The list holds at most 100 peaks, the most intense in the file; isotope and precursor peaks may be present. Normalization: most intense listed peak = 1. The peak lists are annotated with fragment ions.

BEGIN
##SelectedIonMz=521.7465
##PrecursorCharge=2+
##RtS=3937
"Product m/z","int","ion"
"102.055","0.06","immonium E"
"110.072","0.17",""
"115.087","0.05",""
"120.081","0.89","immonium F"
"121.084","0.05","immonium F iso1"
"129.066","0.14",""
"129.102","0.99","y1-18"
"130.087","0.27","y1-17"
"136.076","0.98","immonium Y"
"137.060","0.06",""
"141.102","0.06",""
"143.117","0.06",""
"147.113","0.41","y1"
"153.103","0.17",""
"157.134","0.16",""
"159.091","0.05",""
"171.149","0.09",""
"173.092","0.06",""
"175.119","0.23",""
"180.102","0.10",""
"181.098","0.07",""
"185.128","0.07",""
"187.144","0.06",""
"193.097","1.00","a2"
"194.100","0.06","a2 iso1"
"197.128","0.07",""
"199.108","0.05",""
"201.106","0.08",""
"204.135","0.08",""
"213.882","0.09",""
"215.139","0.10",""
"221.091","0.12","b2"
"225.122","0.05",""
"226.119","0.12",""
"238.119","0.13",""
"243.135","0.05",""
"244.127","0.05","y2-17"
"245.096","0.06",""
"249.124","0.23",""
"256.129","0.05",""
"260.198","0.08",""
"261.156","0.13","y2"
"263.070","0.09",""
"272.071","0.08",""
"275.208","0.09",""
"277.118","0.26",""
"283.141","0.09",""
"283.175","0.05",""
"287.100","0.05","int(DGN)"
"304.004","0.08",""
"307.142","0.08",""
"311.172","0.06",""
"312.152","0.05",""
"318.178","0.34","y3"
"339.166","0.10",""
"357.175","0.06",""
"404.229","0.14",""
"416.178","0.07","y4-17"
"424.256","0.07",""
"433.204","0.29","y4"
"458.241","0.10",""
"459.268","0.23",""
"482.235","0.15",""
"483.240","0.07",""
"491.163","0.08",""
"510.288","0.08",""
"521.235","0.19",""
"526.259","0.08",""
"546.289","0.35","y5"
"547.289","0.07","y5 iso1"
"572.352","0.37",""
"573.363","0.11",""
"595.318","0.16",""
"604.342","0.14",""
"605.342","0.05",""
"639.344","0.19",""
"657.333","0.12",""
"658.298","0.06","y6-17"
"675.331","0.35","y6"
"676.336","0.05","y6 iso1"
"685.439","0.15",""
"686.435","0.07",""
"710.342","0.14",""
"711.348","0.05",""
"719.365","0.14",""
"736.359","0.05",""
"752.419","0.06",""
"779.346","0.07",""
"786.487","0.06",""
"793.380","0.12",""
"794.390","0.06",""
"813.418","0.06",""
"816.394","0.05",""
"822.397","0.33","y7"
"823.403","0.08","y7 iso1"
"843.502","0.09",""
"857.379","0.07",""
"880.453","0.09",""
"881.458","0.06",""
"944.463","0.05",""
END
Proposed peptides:
* GYFEIDGNK	99%
PTMs: none | Error: +1.7 ppm | Cleavages seen: 7 of 8 | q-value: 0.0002 | Source protein: Valine--tRNA ligase (valS, A0AAI8QG67) | Location: 28-36 | Measured neutral mass: 1041.478 Da | Order taken from the database: G1-Y2

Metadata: The sample comes from Helicobacter cinaedi CCUG 18818 = ATCC BAA-847. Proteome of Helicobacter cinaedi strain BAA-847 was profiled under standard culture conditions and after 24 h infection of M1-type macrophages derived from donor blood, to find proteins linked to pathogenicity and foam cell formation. Recorded for this sample: strain: ATCC BAA-847. The digest was prepared with trypsin. Spectra were acquired on Q Exactive HF.